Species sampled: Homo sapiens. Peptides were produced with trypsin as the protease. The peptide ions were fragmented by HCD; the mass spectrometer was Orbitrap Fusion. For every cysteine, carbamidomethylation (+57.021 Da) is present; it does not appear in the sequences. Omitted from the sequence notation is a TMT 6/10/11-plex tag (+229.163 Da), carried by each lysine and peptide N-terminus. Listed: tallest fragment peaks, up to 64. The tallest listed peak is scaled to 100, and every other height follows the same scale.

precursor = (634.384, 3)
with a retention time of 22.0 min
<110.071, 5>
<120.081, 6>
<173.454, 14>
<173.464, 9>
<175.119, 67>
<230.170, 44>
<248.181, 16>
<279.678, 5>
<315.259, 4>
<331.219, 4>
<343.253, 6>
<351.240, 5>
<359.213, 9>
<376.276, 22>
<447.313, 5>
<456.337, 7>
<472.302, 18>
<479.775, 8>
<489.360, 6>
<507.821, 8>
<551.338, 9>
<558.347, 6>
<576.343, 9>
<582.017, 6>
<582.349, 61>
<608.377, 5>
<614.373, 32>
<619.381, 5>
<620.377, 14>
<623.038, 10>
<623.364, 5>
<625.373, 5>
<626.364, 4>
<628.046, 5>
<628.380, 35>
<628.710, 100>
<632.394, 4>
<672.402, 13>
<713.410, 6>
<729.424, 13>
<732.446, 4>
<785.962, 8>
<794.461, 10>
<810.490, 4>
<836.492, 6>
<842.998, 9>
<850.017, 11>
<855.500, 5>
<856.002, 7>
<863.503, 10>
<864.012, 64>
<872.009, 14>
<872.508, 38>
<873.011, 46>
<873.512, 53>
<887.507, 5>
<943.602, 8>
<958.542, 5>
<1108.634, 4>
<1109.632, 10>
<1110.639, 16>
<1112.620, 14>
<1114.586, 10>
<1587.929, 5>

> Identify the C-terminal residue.
R = arginine.

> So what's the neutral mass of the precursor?
1900.130 Da, i.e. (m/z − 1.00728) × 3.

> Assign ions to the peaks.
175.119 y(1) +R; 331.219 y(2) +R; 558.347 y(4) +NL; 279.678 y(4)++; 887.507 y(7) +SIE; 958.542 y(8) +A; 479.775 y(8)++; 351.240 b(2)++ +NK; 943.602 b(4) +LE; 472.302 b(4)++; 507.821 b(5)++ +A; 551.338 b(6)++ +S; 672.402 b(8)++ +IE; 729.424 b(9)++ +N; 785.962 b(10)++ +L; 864.012 b(11)++ +R; 855.500 b(11)-NH3++; 628.380 precursor-H2O+++; 628.710 precursor-NH3+++; 230.170 whole tag; 856.002 b(11)-NH3++ iso1

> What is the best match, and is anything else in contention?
{"NKLEASIENLRR": "99%"}